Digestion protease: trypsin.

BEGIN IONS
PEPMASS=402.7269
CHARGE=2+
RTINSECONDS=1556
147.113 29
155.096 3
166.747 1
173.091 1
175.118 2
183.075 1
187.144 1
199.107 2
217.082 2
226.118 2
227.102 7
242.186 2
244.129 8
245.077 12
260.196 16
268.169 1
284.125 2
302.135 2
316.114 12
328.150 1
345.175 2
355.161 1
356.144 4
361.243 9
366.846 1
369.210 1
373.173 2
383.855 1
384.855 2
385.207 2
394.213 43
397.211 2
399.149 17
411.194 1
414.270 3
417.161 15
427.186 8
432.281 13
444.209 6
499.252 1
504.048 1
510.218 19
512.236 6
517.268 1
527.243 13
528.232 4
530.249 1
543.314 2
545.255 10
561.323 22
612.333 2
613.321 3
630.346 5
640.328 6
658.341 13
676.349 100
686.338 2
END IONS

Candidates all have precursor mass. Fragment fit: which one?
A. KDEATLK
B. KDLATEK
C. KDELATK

Option: A; peptide: KDEATLK. b and y ions matched to peaks: 11 for A, 5 for B and 7 for C.

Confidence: firm
Ions assigned: y1 (147.11), y2 (260.20), y3 (361.24), y4 (432.28), y5 (561.32), y6 (676.35), b2 (244.13), b3 (373.17), b4 (444.21), b5 (545.26), b6 (658.34), y2-18 (242.19), y4-18 (414.27), y5-18 (543.31), b2-18 (226.12), b2-17 (227.10), b3-18 (355.16), b3-17 (356.14), b4-17 (427.19), b5-18 (527.24), b5-17 (528.23), b6-18 (640.33), a3 (345.18), a6 (630.35), precursor-17(2+) (394.21), internal AT (173.09), internal DE-28 (217.08), internal DE (245.08), internal EAT-18 (284.13), internal EAT (302.14), internal DEA (316.11), internal DEAT (417.16)